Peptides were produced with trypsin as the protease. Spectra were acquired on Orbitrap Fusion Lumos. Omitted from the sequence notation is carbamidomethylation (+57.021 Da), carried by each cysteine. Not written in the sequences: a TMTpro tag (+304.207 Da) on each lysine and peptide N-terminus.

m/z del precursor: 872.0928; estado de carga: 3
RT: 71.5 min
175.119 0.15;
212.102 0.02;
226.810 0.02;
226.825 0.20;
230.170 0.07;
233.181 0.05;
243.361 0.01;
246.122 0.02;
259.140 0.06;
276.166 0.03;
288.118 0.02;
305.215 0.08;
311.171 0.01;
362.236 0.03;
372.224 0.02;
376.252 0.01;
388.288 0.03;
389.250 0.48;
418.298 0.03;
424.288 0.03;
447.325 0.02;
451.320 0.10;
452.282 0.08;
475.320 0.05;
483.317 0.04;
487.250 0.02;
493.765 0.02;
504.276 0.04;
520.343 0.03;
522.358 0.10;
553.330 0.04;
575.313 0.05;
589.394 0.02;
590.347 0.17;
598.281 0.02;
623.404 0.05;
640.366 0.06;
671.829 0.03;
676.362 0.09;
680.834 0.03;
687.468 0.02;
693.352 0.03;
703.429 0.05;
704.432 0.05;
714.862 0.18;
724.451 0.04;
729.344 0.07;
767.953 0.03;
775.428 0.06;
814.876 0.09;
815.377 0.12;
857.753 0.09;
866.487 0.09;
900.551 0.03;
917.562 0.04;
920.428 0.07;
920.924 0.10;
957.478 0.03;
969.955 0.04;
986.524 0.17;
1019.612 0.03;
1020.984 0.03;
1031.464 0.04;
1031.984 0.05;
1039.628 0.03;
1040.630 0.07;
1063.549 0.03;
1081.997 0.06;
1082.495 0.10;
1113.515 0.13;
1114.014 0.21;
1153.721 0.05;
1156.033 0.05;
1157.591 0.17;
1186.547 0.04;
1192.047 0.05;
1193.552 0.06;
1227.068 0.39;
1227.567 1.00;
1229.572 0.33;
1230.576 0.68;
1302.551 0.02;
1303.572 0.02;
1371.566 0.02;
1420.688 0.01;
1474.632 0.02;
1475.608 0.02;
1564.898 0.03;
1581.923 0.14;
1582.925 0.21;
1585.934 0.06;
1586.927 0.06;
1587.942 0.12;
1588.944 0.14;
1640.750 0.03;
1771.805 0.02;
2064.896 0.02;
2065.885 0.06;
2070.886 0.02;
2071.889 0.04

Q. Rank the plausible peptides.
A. FTSWMGGDRDGNPNVTADITR
Assignment confidence: confident
Other candidates: n/a

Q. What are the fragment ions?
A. 175.12 y1+; 276.17 y2+; 389.25 y3+; 504.28 y4+; 575.31 y5+; 676.36 y6+; 775.43 y7+; 986.52 y9+; 493.77 y9++; 1157.59 y11+; 714.86 y13++; 1031.46 y19++; 1082.00 y20++; 452.28 b1+; 553.33 b2+; 640.37 b3+; 957.48 b5+; 1186.55 b8+; 671.83 b9++; 729.34 b10++; 814.88 b12++; 920.43 b14++; 969.96 b15++; 1113.52 b18++; 259.14 y2-NH3+; 372.22 y3-NH3+; 487.25 y4-NH3+; 1640.75 y16-NH3+; 1771.81 y17-NH3+; 424.29 a1+; 288.12 TAD internal; 311.17 PNV internal; 598.28 PNVTAD internal; 305.22 whole tag; 815.38 b12++ iso1; 920.92 b14++ iso1; 1082.50 y20++ iso1; 1114.01 b18++ iso1
Apparently also in the isolation window: GLDITITTTAK [z=2] - 451.32 y1+; 475.32 b2+; 522.36 y2+; 590.35 b3+; 623.40 y3+; 703.43 b4+; 724.45 y4+; 917.56 b6+; 1039.63 y7+